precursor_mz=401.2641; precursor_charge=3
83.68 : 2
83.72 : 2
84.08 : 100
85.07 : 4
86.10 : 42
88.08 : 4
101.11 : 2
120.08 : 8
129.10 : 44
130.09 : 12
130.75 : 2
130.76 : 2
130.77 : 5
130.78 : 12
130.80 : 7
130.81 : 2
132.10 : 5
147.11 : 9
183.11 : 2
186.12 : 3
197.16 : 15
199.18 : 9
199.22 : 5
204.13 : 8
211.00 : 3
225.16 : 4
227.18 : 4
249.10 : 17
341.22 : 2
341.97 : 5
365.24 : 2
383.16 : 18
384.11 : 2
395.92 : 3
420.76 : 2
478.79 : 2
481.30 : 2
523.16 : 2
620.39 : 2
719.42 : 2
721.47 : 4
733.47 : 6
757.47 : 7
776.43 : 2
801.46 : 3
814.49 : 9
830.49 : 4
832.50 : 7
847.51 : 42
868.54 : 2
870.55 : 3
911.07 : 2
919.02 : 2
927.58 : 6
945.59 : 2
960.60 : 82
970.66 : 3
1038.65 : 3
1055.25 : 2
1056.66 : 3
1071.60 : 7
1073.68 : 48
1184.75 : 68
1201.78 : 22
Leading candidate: KILNLRFLGK [0.99]
Modifications: none
Formula: C57H100N16O12
Calculated mass: 1200.7707 Da
From protein: Transcription elongation factor SPT5 (SUPT5H, O00267)
Position in protein: 1074-1083
Labelled peaks: immonium K-NH3 84.08, immonium L/I 86.10, a1 101.11, immonium F 120.08, y1-H2O 129.10, y1-NH3 130.09, y1 147.11, y2-H2O 186.12, y2 204.13, b2-NH3 225.16, internal ILN 341.22, y5 620.39, b6-NH3 721.47, y6 733.47, y7-NH3 830.49, y7 847.51, b7-NH3 868.54, y8 960.60, b9-NH3 1038.65, y9-NH3 1056.66, y9 1073.68, precursor 1201.78

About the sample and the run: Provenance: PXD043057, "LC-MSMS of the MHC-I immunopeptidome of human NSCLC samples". Source organism: Homo sapiens. No protease step here; the peptides were measured undigested. Measurements were performed with orbitrap as the instrument.